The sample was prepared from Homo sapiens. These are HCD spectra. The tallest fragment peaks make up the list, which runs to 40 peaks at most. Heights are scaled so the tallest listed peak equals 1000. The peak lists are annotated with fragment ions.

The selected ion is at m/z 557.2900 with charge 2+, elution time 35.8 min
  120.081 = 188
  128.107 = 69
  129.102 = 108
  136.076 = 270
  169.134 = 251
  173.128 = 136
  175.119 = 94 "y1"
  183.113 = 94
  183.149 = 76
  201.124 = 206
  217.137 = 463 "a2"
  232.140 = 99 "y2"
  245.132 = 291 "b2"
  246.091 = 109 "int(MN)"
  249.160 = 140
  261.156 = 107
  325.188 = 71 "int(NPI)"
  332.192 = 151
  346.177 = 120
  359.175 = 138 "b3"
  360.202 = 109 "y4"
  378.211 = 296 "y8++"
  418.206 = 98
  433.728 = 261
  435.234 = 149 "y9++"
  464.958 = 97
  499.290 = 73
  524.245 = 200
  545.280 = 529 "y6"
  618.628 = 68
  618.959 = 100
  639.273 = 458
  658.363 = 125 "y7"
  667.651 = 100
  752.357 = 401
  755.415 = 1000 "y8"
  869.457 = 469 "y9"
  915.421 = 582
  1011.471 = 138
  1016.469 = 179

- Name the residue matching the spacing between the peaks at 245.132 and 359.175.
  Taking the difference yields 114.043, in agreement with asparagine (N), residue mass 114.043.

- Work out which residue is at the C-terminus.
  Arginine (R).

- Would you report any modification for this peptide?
  No modification to report.

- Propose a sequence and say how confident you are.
  IMNPIGQGAGR, 90%

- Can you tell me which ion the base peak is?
  The ion y8 accounts for m/z 755.415: the last 8 residues (PIGQGAGR), charge 1+.

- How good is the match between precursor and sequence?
  Calculated m/z: 557.2953; error: -9.5 ppm.

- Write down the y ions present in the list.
  y1, y2, y4, y6, y7, y8 and y9.